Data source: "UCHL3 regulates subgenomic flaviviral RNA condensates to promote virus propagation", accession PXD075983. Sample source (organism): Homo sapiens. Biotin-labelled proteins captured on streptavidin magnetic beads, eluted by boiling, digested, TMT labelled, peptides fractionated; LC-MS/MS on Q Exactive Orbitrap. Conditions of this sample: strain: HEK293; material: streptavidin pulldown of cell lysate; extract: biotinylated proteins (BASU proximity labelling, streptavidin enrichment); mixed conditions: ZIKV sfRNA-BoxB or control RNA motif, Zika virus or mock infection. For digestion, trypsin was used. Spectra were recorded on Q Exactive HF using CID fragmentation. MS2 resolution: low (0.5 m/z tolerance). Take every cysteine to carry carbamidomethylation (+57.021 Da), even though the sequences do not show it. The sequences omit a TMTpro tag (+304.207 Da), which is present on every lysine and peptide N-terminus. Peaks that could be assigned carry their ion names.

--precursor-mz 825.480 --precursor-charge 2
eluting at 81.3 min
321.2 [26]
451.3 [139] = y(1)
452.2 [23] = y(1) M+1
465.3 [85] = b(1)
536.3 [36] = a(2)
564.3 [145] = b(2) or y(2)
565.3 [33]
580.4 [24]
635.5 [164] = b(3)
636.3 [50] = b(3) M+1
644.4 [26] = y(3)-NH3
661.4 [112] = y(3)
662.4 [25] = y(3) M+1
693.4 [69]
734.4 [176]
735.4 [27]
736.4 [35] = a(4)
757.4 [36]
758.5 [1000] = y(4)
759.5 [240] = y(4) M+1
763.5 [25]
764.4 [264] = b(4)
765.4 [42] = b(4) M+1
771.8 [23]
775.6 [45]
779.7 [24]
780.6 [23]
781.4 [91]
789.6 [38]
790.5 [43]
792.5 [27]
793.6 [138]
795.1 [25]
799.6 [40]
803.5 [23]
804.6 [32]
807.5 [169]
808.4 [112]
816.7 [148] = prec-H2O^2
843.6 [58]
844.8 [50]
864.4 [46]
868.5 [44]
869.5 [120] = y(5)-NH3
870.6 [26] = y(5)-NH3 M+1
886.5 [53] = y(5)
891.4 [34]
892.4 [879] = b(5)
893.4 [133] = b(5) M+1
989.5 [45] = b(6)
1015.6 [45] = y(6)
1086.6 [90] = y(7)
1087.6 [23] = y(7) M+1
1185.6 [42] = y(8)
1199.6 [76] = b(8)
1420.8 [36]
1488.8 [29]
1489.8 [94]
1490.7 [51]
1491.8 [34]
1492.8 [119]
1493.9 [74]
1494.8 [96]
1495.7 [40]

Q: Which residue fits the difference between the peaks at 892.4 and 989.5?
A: Peak-to-peak difference 97.1; matches proline (P), residue mass 97.1.

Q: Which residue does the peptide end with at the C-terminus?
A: Lysine (K).

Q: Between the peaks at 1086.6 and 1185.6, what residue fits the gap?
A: The gap equals 99.0 and corresponds to valine (V), which has a residue mass of 99.1.

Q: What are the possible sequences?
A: CVAEQPPLK
Chance of being right: 99%

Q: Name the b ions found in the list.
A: b1, b3, b4, b5, b6 and b8.

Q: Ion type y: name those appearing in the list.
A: y1, y3, y4, y5, y6, y7 and y8.

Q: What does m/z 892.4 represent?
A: m/z 892.4 is due to b(5), that is, the first 5 residues (CVAEQ), charge 1+.